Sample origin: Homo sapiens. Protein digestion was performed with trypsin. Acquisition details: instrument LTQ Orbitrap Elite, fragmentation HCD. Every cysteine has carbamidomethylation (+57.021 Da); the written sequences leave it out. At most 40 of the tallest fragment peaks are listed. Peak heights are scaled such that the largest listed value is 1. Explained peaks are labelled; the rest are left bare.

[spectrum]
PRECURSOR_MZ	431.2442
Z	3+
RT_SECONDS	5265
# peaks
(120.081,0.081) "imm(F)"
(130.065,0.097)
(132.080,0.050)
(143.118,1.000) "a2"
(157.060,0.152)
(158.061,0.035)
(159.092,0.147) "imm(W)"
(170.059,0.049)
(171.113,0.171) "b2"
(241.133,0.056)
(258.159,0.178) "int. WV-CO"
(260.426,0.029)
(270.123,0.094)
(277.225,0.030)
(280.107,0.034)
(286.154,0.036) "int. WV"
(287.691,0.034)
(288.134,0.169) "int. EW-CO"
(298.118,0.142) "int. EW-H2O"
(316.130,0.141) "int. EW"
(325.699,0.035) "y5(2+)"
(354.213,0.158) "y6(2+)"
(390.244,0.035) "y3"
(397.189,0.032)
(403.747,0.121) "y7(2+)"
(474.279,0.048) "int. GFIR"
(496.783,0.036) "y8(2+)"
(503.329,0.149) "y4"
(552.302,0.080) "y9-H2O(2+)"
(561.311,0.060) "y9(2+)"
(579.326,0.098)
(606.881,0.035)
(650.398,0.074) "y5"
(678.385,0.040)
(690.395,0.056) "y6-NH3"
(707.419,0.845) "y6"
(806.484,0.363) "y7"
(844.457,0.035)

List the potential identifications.
1. GLEWVGFIRSK (near certain, 99%)

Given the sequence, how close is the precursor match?
Theoretical m/z = 431.2434, thus error = +1.8 ppm.

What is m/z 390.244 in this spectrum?
You are looking at y3 at m/z 390.244, which corresponds to the last 3 residues (RSK), charge 1+.